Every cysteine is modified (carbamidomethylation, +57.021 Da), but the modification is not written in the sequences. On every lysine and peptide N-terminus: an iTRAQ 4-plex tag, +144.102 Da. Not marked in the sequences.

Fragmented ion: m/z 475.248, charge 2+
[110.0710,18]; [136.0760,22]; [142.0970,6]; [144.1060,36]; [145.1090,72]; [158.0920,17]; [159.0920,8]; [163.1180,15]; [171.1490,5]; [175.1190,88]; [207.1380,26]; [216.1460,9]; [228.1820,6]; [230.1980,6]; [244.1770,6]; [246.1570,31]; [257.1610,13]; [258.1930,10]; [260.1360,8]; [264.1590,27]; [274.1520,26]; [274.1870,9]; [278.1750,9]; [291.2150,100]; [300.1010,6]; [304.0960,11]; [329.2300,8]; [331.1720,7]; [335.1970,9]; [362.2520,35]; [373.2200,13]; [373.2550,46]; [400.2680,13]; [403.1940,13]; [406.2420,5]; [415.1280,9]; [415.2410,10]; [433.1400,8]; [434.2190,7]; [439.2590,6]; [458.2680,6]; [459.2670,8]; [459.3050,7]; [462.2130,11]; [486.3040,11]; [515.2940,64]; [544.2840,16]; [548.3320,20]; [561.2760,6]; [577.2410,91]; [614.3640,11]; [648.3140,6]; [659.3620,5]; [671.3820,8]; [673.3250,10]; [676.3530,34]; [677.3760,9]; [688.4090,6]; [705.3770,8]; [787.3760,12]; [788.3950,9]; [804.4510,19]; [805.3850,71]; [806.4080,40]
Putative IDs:
  EGMDVVR (confident, 99%)
Modifications: only the fixed ones; Intensity explained: 34%; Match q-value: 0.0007; Source protein: Peptidyl-prolyl cis-trans isomerase B (Ppib, P24369); Termini: one end was not made by the enzyme
Fragment ions: 175.12: y1; 274.19: y2; 373.26: y3; 274.15: b1; 331.17: b2; 462.21: b3; 577.24: b4; 158.09: y1-NH3; 257.16: y2-NH3; 246.16: a1; 434.22: a3; 304.10: int. GMD; 145.11: whole tag

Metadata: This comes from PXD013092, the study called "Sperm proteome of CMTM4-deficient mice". Origin (species): Mus musculus. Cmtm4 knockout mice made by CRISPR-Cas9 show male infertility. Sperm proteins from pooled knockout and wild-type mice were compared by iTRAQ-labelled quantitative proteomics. Experimental condition: material: sperm; itraq mix: Cmtm4 knockout and wild type. Peptides were generated by digestion with trypsin. Spectra from Q Exactive.